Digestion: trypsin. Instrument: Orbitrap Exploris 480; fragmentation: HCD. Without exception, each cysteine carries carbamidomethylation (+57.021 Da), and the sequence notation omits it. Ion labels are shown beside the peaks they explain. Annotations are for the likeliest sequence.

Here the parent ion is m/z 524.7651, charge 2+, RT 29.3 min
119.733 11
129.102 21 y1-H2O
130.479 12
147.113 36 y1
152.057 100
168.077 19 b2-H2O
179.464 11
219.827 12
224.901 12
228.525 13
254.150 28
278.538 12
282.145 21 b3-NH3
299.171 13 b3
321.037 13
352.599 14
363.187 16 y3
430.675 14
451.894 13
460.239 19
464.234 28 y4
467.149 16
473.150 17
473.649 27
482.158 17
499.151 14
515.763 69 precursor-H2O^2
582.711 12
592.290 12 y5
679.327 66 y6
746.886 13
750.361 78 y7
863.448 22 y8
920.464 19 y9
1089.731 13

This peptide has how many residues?
Number of residues: 10.

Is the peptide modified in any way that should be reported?
No modification to report.

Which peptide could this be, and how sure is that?
QGIASQTSEK 99%

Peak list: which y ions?
y1, y3, y4, y5, y6, y7, y8 and y9.

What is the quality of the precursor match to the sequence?
That is an error of -3.8 ppm, since the calculated m/z is 524.7671.

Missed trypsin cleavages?
No.

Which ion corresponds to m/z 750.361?
Ion: y7. m/z: 750.361. Corresponds to the last 7 residues (ASQTSEK), charge 1+.